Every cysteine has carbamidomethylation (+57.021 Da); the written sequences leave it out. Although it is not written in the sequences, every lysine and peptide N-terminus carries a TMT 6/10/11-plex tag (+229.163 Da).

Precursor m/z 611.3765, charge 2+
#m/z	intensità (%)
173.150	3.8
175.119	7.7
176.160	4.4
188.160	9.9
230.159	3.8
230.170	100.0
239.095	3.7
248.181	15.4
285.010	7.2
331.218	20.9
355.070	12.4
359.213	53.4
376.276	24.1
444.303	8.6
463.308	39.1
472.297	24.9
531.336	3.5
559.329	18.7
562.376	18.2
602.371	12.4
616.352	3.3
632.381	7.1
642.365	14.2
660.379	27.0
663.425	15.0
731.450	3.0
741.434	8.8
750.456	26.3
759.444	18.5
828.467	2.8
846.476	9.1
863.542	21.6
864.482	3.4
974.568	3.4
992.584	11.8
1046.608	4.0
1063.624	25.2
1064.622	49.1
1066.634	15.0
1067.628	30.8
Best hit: ELSTVSK [high, 99%]
Elemental formula: C48[13C]8H98N10[15N]2O17; Calculated mass: 1220.7382 Da; Matched intensity: 69%; Backbone bonds with an ion: 6 of 6; Precursor neutral mass: 1220.738 Da; Stretches of unproven order: none
Labelled peaks:
y1 376.276
y2 463.308
y3 562.376
y4 663.425
y5 750.456
y6 863.542
b1 359.213
b2 472.297
b3 559.329
b4 660.379
b5 759.444
b6 846.476
b4-H2O 642.365
b5-H2O 741.434
b6-H2O 828.467
a1 331.218
a2 444.303
a3 531.336
a4 632.381
a5 731.450
precursor-H2O++ 602.371
cleaved tag 230.170

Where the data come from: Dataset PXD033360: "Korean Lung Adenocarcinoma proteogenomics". Origin (species): Homo sapiens. The peptides come from proteins digested with trypsin. Fragment spectra were generated by HCD and measured on Q Exactive.